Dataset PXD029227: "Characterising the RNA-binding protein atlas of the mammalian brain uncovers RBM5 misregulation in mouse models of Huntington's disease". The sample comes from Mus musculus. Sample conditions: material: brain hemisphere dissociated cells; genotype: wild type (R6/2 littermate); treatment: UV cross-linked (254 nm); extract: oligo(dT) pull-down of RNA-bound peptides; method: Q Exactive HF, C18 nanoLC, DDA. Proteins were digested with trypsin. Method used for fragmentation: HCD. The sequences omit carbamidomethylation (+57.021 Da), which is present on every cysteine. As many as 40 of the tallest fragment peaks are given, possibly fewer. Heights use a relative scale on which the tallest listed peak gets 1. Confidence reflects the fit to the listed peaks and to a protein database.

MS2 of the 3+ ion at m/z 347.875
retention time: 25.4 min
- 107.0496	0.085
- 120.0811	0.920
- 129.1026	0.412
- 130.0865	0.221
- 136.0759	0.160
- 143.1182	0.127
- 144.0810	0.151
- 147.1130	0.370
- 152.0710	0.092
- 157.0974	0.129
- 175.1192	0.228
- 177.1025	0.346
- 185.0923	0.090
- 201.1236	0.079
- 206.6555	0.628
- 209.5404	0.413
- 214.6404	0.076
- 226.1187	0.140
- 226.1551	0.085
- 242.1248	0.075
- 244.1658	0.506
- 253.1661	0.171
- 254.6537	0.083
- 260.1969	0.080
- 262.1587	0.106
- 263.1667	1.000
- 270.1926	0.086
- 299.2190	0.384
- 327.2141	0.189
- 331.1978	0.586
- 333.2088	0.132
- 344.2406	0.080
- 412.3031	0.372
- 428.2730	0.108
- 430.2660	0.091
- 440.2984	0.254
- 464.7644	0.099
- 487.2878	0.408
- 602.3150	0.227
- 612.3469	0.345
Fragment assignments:
y1 +K 147.1130
y2 +P 244.1658
y3 +S 331.1978
y4 +V 430.2660
y5 +G 487.2878
y6 +N(+0.98) 602.3150
y9++ +RGI 464.7644
b2 +IR 270.1926
b3 +G 327.2141
b4 +I 440.2984
b6 +N(+0.98)G 612.3469
y1-H2O 129.1026
y1-NH3 130.0865
y2-H2O 226.1551
y3-H2O++ 157.0974
b2-NH3 253.1661
a3 299.2190
a4 412.3031
SP internal 185.0923
Ranked matches: {"IRGIN(+0.98)GVSPK": "99%"}
Modified residues: deamidation on N5; Formula: C45H80N14O14; Calculated mass: 1040.5978 Da; Bonds covered: 9 of 9; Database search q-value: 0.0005; Organism: Mus musculus; Order not shown by the fragments: none